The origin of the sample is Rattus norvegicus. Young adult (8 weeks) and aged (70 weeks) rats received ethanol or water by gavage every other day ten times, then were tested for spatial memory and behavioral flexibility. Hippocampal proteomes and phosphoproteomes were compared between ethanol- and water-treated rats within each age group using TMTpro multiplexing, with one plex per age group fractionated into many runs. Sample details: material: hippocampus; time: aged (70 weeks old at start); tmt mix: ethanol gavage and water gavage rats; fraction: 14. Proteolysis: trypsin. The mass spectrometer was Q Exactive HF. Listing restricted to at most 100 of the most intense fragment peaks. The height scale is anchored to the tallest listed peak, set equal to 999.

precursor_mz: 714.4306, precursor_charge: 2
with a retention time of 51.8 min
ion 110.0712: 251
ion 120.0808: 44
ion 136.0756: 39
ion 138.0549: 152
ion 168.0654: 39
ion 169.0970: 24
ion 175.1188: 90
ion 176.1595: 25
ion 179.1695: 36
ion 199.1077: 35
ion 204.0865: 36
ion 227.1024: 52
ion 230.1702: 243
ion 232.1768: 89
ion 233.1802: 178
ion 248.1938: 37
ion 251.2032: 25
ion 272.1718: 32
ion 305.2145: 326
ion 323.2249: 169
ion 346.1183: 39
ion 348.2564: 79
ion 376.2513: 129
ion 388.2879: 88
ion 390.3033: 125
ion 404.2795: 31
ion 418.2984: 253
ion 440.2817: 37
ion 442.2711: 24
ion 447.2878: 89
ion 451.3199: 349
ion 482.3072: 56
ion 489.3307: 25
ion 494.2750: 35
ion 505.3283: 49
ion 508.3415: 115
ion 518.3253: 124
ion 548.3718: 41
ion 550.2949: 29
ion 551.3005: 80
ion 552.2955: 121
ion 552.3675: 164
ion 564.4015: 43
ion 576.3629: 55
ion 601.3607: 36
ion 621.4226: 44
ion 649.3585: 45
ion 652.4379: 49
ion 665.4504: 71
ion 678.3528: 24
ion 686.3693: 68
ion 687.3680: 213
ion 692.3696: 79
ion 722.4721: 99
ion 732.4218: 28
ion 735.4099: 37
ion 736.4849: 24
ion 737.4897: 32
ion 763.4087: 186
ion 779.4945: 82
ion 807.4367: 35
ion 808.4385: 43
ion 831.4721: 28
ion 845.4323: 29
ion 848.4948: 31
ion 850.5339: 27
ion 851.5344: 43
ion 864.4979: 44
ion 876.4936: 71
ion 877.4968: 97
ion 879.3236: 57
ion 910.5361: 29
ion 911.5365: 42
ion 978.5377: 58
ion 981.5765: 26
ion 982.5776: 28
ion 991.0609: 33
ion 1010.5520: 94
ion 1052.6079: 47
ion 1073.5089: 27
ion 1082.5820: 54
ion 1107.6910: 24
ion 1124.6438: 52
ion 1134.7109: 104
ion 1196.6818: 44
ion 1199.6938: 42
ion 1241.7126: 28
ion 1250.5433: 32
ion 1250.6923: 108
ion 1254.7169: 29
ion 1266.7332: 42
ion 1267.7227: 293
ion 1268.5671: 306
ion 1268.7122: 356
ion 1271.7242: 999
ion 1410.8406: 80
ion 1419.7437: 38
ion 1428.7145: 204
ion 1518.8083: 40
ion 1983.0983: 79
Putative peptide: [TMTpro]-AAAMGTLGK[TMTpro]
Conf.: probable, 90%
Not ruled out: n/a
Formula: C50[13C]14H112N12[15N]4O17S; Calculated mass: 1426.8463 Da; Matched intensity: 18%; Bonds covered: 8 of 8; Protein match: RAS guanyl-releasing protein 1 (Rasgrp1, A0A8I6GLC0); Position in protein: 98-106; Protein's organism: Rattus norvegicus
Peak labels: 305.2145 (tag ion), 348.2564 (a1+), 376.2513 (b1+), 447.2878 (b2+), 451.3199 (y1+), 508.3415 (y2+), 518.3253 (b3+), 621.4226 (y3+), 722.4721 (y4+), 779.4945 (y5+), 807.4367 (b6+), 910.5361 (y6+), 981.5765 (y7+), 982.5776 (y7+ iso1), 1052.6079 (y8+)